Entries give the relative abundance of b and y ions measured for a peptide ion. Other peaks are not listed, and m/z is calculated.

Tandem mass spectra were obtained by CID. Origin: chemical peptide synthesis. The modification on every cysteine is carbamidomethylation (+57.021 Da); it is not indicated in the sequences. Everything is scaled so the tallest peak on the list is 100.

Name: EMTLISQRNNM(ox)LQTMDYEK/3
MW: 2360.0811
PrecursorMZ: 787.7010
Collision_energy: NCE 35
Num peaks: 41
261.090 2 b(2)
276.155 18 y(2)
343.147 2 y(5)²⁺
362.138 3 b(3)
393.671 1 y(6)²⁺
439.219 12 y(3)
475.222 5 b(4)
480.253 3 b(8)²⁺
514.242 3 y(8)²⁺
537.274 1 b(9)²⁺
554.246 8 y(4)
587.760 4 y(9)²⁺
588.306 6 b(5)
594.296 3 b(10)²⁺
644.781 1 y(10)²⁺
667.813 7 b(11)²⁺
675.338 6 b(6)
685.286 6 y(5)
701.802 7 y(11)²⁺
724.355 21 b(12)²⁺
779.853 28 y(12)²⁺
803.397 2 b(7)
838.908 2 b(14)²⁺
843.882 10 y(13)²⁺
887.398 100 y(14)²⁺
914.392 9 y(7)
943.940 40 y(15)²⁺
959.498 1 b(8)
961.942 1 b(16)²⁺
1000.482 10 y(16)²⁺
1027.476 7 y(8)
1043.474 6 b(17)²⁺
1051.006 10 y(17)²⁺
1073.541 3 b(9)
1107.995 4 b(18)²⁺
1116.526 3 y(18)²⁺
1174.512 3 y(9)
1187.584 3 b(10)
1288.555 1 y(10)
1447.703 1 b(12)
1558.699 1 y(12)

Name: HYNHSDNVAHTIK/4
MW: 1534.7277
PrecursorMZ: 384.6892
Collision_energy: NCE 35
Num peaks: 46
147.113 12 y(1)
166.773 1 y(4)³⁺
181.126 1 y(3)²⁺
184.749 1 b(4)³⁺
249.655 20 y(4)²⁺
252.102 1 b(6)³⁺
260.197 4 y(2)
276.619 40 b(4)²⁺
285.174 8 y(5)²⁺
290.116 1 b(7)³⁺
299.831 1 y(8)³⁺
301.130 5 b(2)
320.135 18 b(5)²⁺
323.139 2 b(8)³⁺
328.842 5 y(9)³⁺
334.708 4 y(6)²⁺
346.818 4 b(9)³⁺
361.245 33 y(3)
377.649 20 b(6)²⁺
391.730 6 y(7)²⁺
392.504 12 b(10)³⁺
415.172 12 b(3)
426.187 42 b(11)³⁺
434.670 65 b(7)²⁺
449.243 27 y(8)²⁺
463.881 47 b(12)³⁺
466.897 15 y(12)³⁺
484.204 100 b(8)²⁺
492.759 54 y(9)²⁺
498.303 44 y(4)
519.723 28 b(9)²⁺
552.231 8 b(4)
561.289 3 y(10)²⁺
569.341 15 y(5)
588.253 3 b(10)²⁺
618.310 1 y(11)²⁺
638.776 7 b(11)²⁺
639.263 7 b(5)
668.409 2 y(6)
695.318 1 b(12)²⁺
754.290 1 b(6)
782.452 1 y(7)
868.333 1 b(7)
897.479 1 y(8)
967.402 1 b(8)
1038.439 1 b(9)

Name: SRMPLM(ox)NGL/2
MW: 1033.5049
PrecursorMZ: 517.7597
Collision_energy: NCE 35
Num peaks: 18
189.123 10 y(2)
244.140 33 b(2)
293.163 1 b(5)²⁺
303.166 29 y(3)
366.680 10 b(6)²⁺
375.181 59 b(3)
423.702 18 b(7)²⁺
450.202 22 y(4)
452.212 100 b(8)²⁺
472.234 11 b(4)
474.244 4 y(8)²⁺
563.286 3 y(5)
585.318 45 b(5)
660.339 46 y(6)
732.353 76 b(6)
791.379 38 y(7)
846.396 21 b(7)
903.418 16 b(8)

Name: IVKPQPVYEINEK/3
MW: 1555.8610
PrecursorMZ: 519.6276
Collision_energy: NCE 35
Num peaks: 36
171.131 1 b(3)²⁺
195.603 1 y(3)²⁺
213.160 11 b(2)
219.657 1 b(4)²⁺
252.145 1 y(4)²⁺
283.687 1 b(5)²⁺
316.666 1 y(5)²⁺
332.213 16 b(6)²⁺
341.255 1 b(3)
381.747 72 b(7)²⁺
390.198 3 y(3)
398.198 19 y(6)²⁺
438.307 1 b(4)
447.732 1 y(7)²⁺
463.279 10 b(8)²⁺
496.258 25 y(8)²⁺
503.282 10 y(4)
527.800 1 b(9)²⁺
560.288 1 y(9)²⁺
566.366 12 b(5)
584.342 1 b(10)²⁺
608.814 13 y(10)²⁺
632.325 16 y(5)
641.364 1 b(11)²⁺
672.862 100 y(11)²⁺
705.885 1 b(12)²⁺
722.396 32 y(12)²⁺
762.487 10 b(7)
795.388 94 y(6)
894.457 2 y(7)
925.551 1 b(8)
991.509 3 y(8)
1054.593 1 b(9)
1119.568 1 y(9)
1167.677 1 b(10)
1216.621 1 y(10)

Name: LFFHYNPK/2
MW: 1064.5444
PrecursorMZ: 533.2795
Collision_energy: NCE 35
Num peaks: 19
244.166 10 y(2)
261.140 20 y(4)²⁺
261.160 20 b(2)
273.147 1 b(4)²⁺
329.669 16 y(5)²⁺
358.208 9 y(3)
403.203 100 y(6)²⁺
408.228 3 b(3)
411.700 1 b(6)²⁺
460.227 2 b(7)²⁺
476.737 45 y(7)²⁺
521.272 40 y(4)
545.287 7 b(4)
658.331 49 y(5)
708.350 9 b(5)
805.399 77 y(6)
822.393 20 b(6)
919.446 2 b(7)
952.468 7 y(7)